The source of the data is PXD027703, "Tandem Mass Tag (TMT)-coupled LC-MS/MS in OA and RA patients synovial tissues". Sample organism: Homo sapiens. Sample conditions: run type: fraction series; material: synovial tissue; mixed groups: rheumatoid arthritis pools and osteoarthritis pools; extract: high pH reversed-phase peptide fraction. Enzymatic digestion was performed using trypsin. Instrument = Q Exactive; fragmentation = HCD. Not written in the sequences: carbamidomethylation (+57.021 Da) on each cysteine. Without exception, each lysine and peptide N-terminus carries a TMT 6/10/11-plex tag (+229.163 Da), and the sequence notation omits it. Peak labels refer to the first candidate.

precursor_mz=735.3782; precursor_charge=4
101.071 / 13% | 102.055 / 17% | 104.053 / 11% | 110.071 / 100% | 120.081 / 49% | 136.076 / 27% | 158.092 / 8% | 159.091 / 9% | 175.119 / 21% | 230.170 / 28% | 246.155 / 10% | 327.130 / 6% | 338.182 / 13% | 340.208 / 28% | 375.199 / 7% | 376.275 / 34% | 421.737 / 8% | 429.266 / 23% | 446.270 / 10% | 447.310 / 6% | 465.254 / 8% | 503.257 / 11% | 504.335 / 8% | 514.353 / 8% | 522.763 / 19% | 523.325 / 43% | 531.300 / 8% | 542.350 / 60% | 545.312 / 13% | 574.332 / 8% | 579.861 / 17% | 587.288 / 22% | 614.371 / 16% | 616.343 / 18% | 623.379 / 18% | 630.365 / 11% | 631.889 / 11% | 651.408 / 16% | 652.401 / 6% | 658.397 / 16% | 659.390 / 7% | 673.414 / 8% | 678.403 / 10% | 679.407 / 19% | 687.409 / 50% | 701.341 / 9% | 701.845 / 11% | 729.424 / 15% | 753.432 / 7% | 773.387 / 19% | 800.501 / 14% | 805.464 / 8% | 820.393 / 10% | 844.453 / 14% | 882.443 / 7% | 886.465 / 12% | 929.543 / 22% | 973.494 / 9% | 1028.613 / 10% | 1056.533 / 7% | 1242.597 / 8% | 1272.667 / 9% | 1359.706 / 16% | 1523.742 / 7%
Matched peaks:
* 175.119 = y1 +R
* 246.155 = y2 +A
* 375.199 = y3 +E
* 503.257 = y4 +Q
* 616.343 = y5 +L
* 729.424 = y6 +I
* 844.453 = y7 +D
* 973.494 = y8 +E
* 523.325 = b5++
* 579.861 = b6++ +I
* 623.379 = b7++ +S
* 687.409 = b8++ +Q
* 158.092 = y1-NH3
* 1056.533 = y9-CH4SO
* 1242.597 = y11-CH4SO
* 1028.613 = b5-NH3
* 614.371 = b7-H2O++
* 678.403 = b8-H2O++
* 101.071 = Q immonium
* 102.055 = E immonium
* 104.053 = M immonium
* 230.170 = whole tag
Match: KLETDISQMQGEM[+15.9949]EDILQEAR
Assignment confidence: moderate
Not ruled out: KLETDISQM[+15.9949]QGEMEDILQEAR (very weak)
The fragments leave the site open.
Protein match: Myosin-2 (MYH2, Q9UKX2) | Location: 1735-1755 | Protein's organism: Homo sapiens | Precursor neutral mass: 2937.484 Da